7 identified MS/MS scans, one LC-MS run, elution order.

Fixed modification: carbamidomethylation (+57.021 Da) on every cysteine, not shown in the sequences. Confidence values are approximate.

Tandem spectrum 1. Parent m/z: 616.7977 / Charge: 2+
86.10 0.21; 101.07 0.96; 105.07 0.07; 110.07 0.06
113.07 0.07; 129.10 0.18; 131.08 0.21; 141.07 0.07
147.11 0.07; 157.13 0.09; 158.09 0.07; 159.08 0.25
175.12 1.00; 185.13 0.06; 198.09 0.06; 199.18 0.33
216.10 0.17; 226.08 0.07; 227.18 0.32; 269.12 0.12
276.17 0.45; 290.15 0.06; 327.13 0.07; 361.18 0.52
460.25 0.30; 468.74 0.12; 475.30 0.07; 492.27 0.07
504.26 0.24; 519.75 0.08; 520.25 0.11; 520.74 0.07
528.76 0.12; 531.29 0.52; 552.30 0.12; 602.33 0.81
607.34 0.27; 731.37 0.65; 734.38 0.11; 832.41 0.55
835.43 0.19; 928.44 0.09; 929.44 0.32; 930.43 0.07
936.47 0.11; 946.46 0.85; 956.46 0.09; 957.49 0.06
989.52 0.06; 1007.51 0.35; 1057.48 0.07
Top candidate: ASQNTEAAVADR
How sure: 99%
Alternatives: none in contention
Peaks accounted for: 175.12 [y1]; 101.07 [immonium Q]; 946.46 [y9]; 602.33 [y6]; 731.37 [y7]; 832.41 [y8]; 361.18 [y3]; 531.29 [y5]; 460.25 [y4]; 159.08 [b2]; 131.08 [a2]; 216.10 [internal SQ]; 269.12 [b3-H2O]; 528.76 [y10-H2O++]; 928.44 [y9-H2O]; 158.09 [y1-NH3]; 141.07 [b2-H2O]; 1057.48 [y10-NH3]; 198.09 [internal SQ-H2O]; 290.15 [y2]

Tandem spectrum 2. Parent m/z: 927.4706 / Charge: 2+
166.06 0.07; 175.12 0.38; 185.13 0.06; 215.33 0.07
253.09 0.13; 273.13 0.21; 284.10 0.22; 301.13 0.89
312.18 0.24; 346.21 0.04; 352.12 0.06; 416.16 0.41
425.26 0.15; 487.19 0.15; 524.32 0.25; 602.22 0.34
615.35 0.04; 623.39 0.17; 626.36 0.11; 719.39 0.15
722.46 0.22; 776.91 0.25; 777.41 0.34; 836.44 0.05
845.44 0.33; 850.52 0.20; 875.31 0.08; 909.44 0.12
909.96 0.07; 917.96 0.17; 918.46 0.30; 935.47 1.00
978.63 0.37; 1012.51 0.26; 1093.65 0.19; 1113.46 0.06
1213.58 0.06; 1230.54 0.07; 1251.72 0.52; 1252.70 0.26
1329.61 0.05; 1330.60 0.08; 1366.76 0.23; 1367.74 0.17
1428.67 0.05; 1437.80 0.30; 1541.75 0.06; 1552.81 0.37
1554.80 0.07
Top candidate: YHDADGTDKQVVVIHR as its M+1 isotope
How sure: 99%
Alternatives: none in contention
Peaks accounted for: 301.13 [b2]; 1251.72 [y11]; 416.16 [b3]; 175.12 [y1]; 978.63 [y8]; 1552.81 [y14]; 777.41 [y14++ M+1]; 602.22 [b5]; 845.44 [y15++]; 918.46 [prec-NH3++]; 1437.80 [y13]; 524.32 [y4]; 776.91 [y14++]; 312.18 [y2]; 1366.76 [y12]; 722.46 [y6]; 273.13 [a2]; 850.52 [y7]; 1093.65 [y9]; 623.39 [y5]; 917.96 [prec-H2O++]; 719.39 [y13++]; 487.19 [b4]; 425.26 [y3]; 253.09 [internal HD]; 626.36 [y11++]; 875.31 [b8]; 1330.60 [b12 M+1]; 1230.54 [b11]; 1541.75 [b14]; 1113.46 [b10-H2O]; 1329.61 [b12]; 836.44 [y15-H2O++]; 1428.67 [b13]

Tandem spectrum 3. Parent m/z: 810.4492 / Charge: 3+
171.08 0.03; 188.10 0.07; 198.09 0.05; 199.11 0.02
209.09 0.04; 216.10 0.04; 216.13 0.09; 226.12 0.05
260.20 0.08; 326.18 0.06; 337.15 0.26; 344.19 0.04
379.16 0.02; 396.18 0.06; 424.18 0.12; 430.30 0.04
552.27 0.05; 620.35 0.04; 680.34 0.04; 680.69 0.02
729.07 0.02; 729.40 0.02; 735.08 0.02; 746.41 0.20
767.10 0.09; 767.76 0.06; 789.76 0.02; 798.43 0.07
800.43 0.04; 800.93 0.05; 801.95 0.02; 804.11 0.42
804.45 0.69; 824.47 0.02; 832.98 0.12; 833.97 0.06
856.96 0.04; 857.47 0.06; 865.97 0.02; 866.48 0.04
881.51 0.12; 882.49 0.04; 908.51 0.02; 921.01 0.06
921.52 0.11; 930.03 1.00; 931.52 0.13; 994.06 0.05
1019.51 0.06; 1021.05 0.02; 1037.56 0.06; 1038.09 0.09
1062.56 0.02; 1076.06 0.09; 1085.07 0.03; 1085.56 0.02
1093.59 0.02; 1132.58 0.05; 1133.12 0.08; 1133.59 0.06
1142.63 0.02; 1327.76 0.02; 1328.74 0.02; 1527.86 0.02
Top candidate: EPQSKPPHTVANATRPSTVGLLK as its M+1 isotope
How sure: 90%
Alternatives: none in contention
Peaks accounted for: 930.03 [y18++]; 804.45 [prec-NH3+++]; 804.11 [prec-H2O+++]; 337.15 [b3-H2O]; 881.51 [y17++]; 424.18 [b4-H2O]; 832.98 [y16++]; 921.52 [y18-NH3++]; 216.13 [internal SK]; 767.10 [y22+++]; 1076.06 [b21-H2O++]; 260.20 [y2]; 1133.12 [b22-NH3++]; 188.10 [internal QS-CO]; 921.01 [y18-H2O++]; 1019.51 [b20-H2O++]; 326.18 [internal QSK-H2O]; 994.06 [y19++]; 226.12 [internal PQ]; 198.09 [internal QS-H2O]; 552.27 [b5-H2O]; 209.09 [b2-H2O]; 216.10 [internal QS]; 344.19 [internal QSK]; 430.30 [y4]; 620.35 [y12-NH3++]; 1085.07 [b21++]; 824.47 [y16-NH3++]; 199.11 [a2]; 1327.76 [y13]; 1527.86 [y15]

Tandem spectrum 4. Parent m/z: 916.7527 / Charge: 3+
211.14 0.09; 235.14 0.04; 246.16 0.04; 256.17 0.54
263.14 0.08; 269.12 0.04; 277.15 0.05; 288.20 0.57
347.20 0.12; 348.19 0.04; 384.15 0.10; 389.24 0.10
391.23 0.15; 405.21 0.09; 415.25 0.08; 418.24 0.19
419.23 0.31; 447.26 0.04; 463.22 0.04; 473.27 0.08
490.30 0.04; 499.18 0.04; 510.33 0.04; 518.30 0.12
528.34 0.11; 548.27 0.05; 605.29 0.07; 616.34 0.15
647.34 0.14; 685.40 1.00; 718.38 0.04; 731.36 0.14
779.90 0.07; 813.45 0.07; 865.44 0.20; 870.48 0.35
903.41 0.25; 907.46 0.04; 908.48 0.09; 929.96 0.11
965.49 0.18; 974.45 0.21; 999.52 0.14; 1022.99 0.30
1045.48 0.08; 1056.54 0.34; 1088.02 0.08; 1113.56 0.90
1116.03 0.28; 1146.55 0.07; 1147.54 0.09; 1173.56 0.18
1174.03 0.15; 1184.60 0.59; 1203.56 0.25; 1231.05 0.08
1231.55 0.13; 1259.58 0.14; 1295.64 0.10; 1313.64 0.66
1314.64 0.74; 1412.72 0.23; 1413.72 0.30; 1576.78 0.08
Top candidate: AGTGDDGEDAEATRVVGTAAGDDAAADLR as its M+1 isotope
How sure: 99%
Alternatives: none in contention
Peaks accounted for: 288.20 [y2]; 256.17 [internal VVG]; 1022.99 [y21++]; 1116.03 [y23++]; 1203.56 [y13]; 903.41 [y9]; 974.45 [y10]; 865.44 [y18++]; 965.49 [y20++]; 616.34 [y6]; 731.36 [y7]; 1231.55 [y25++ M+1]; 929.96 [y19++]; 384.15 [b5-H2O]; 1045.48 [y11]; 1231.05 [y25++]; 1146.55 [y12]; 499.18 [b6-H2O]; 269.12 [b4-H2O]

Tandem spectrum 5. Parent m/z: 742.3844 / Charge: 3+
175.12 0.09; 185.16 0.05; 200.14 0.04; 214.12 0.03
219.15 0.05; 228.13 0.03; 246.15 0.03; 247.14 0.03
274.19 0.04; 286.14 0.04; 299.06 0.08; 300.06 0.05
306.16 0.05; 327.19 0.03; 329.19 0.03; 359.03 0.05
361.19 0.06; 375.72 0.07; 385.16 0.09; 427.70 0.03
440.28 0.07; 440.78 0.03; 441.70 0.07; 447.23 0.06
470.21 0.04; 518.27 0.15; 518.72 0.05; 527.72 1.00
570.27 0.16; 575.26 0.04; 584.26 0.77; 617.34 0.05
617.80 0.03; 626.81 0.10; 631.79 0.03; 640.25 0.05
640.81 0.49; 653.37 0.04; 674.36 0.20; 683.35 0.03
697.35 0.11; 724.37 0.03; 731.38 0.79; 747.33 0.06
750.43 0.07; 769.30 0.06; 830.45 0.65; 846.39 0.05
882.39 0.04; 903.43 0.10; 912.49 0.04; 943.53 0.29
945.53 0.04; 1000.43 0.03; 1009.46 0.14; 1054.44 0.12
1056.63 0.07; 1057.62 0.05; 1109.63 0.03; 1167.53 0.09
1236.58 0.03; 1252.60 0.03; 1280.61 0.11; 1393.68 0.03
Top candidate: ACRDHEIGDLLIVGGVAANSR as its M+2 isotope
How sure: 99%
Alternatives: none in contention
Peaks accounted for: 527.72 [b9++]; 731.38 [y8]; 584.26 [b10++]; 830.45 [y9]; 640.81 [b11++]; 943.53 [y10]; 674.36 [y7]; 518.27 [y5]; 1054.44 [b9]; 697.35 [b12++]; 1280.61 [b11]; 385.16 [b6++]; 175.12 [y1]; 1167.53 [b10]; 441.70 [b7++]; 447.23 [y4]; 769.30 [b6]; 640.25 [b5]; 617.34 [y6]; 518.72 [b9-H2O++]; 882.39 [b7]; 575.26 [b10-H2O++]; 286.14 [internal IGD]; 470.21 [b8++]; 1393.68 [b12]; 214.12 [internal VGG]; 228.13 [internal GVA]

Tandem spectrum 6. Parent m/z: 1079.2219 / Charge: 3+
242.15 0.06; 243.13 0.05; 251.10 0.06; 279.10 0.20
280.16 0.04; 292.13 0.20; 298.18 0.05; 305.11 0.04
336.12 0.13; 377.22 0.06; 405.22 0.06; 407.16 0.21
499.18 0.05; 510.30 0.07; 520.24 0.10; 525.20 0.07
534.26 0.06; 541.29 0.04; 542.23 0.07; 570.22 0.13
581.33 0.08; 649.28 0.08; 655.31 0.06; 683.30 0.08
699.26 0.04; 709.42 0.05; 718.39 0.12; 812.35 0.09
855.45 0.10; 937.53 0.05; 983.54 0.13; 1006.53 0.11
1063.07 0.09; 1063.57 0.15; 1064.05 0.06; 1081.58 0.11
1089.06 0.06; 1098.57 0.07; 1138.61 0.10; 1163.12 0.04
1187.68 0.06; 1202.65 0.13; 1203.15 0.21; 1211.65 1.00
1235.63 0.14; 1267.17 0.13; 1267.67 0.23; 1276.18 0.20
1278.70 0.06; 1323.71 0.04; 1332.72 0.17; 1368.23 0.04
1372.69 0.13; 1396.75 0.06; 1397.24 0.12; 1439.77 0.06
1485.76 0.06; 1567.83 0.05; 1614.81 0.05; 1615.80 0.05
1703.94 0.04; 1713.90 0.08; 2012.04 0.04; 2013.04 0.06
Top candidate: YDYGALEPSIIGQIVELHHDKHHATYVK as its M+2 isotope
How sure: 99%
Alternatives: none in contention
Peaks accounted for: 1211.65 [y21++]; 1267.67 [y22-NH3++]; 1203.15 [y21-NH3++]; 407.16 [internal DYGA]; 1276.18 [y22++]; 292.13 [internal YGA]; 279.10 [b2]; 1332.72 [y23++]; 1063.57 [y18++ M+1]; 1235.63 [y10]; 336.12 [internal DYG]; 983.54 [y8]; 1202.65 [y21-H2O++]; 1267.17 [y22-H2O++]; 570.22 [b5]; 1372.69 [y11]; 1397.24 [y25++ M+1]; 718.39 [y6]; 1006.53 [y17++]; 855.45 [y7]; 1063.07 [y18++]; 812.35 [b7]; 683.30 [b6]; 581.33 [y5]; 1713.90 [y14]; 542.23 [a5]; 1098.57 [y9]; 510.30 [y4]; 655.31 [a6]; 242.15 [internal QI]; 2013.04 [y17 M+1]; 1396.75 [y25++]; 251.10 [a2]; 1485.76 [y12]; 298.18 [internal PSI]; 243.13 [internal LE]; 1614.81 [y13]; 499.18 [b4]; 1163.12 [y20++]; 2012.04 [y17]; 1368.23 [y24++]; 1323.71 [y23-H2O++]; 280.16 [internal PSI-H2O]

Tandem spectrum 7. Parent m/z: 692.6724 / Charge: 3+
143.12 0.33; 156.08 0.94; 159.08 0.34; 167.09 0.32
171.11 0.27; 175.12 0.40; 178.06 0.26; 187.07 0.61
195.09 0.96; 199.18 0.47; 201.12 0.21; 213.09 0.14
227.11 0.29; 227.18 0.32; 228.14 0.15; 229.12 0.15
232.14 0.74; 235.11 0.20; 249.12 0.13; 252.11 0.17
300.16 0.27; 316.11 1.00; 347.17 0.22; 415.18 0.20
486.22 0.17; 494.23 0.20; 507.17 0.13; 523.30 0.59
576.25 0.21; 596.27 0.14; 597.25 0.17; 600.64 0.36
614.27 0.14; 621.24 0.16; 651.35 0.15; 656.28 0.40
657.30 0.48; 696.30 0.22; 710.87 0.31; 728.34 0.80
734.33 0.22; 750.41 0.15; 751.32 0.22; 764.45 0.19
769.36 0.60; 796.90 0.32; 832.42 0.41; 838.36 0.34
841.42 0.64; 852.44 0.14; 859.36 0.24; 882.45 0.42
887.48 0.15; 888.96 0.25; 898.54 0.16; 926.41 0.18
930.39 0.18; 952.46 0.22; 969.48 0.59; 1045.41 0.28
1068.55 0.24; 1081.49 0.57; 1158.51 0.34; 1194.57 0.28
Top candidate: GHGGFAELLLGSVSHQCVAH
How sure: 99%
Alternatives: none in contention
Peaks accounted for: 195.09 [b2]; 156.08 [y1]; 769.36 [b8]; 1081.49 [y10]; 882.45 [b9]; 656.28 [b7]; 838.36 [y7]; 167.09 [a2]; 710.87 [y13++]; 227.11 [y2]; 1194.57 [y11]; 952.46 [b19-NH3++]; 486.22 [y4]; 252.11 [b3]

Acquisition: Source species: Frankia alni ACN14a. Proteomic profiling of the nitrogen-fixing actinobacterium Frankia alni ACN14a to define proteins involved in its molecular dialogue with its actinorhizal plant host. Sample conditions: strain: ACN14a. Protease: trypsin. Mass spectrometer used: Q Exactive.